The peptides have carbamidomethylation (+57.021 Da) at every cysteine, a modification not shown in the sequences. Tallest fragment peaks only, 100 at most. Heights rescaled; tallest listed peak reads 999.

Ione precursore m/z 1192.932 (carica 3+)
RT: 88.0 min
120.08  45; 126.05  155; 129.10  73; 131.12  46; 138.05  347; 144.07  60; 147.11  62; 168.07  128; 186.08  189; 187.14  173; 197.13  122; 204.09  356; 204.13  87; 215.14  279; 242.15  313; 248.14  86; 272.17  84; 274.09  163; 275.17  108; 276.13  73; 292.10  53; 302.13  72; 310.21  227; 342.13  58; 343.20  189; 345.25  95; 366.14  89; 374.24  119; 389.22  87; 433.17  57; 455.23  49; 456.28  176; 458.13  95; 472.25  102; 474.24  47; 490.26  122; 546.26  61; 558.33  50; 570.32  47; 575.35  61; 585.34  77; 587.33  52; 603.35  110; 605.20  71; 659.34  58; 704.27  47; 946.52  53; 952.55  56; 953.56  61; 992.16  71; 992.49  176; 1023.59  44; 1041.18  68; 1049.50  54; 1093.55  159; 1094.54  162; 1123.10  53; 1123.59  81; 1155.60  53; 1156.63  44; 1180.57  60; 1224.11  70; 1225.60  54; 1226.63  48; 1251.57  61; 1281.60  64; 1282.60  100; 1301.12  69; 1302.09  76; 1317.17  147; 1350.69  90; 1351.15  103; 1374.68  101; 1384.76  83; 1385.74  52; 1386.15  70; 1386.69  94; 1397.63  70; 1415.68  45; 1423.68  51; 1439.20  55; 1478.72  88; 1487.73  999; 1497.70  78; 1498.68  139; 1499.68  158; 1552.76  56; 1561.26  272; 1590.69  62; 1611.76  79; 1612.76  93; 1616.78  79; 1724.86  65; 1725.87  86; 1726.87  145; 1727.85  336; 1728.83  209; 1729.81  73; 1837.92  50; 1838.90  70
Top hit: ITIQFPEDSVSDVTQNRFDKYFSGSELVVAGK, 0.90
Mods: none; Elemental formula: C160H246N40O53; Theoretical neutral mass: 3575.7784 Da; Bond coverage: 15 of 31; Source protein: Inter-alpha-trypsin inhibitor heavy chain 2 (itih2, A0A8C4NZU9); Observed mass: 3575.774 Da
Identified fragments:
- 147.11: y1
- 204.13: y2
- 275.17: y3
- 374.24: y4
- 946.52: y10
- 1384.76: y13
- 1123.10: y20^2+
- 1224.11: y22^2+
- 1317.17: y24^2+
- 1374.68: y25^2+
- 1439.20: y26^2+
- 1487.73: y27^2+
- 1561.26: y28^2+
- 215.14: b2
- 456.28: b4
- 603.35: b5
- 1552.76: b27^2+
- 129.10: y1-H2O
- 1478.72: y27-H2O^2+
- 1616.78: y29-NH3^2+
- 197.13: b2-H2O
- 310.21: b3-H2O
- 585.34: b5-H2O
- 1351.15: b23-NH3^2+
- 187.14: a2
- 575.35: a5
- 302.13: internal DSV
- 342.13: internal PED
- 343.20: internal TIQ
- 389.22: internal IQF
- 120.08: F immonium

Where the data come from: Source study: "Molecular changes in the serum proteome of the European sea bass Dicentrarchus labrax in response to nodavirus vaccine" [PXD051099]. Species: Dicentrarchus labrax. The study characterises the serum proteome of European sea bass by shotgun proteomics and compares serum from fish vaccinated against red-spotted grouper nervous necrosis nodavirus (RGNNV) with serum from unvaccinated fish. Conditions of this sample: material: blood serum. The protease here was trypsin. Spectra from Orbitrap Exploris 480.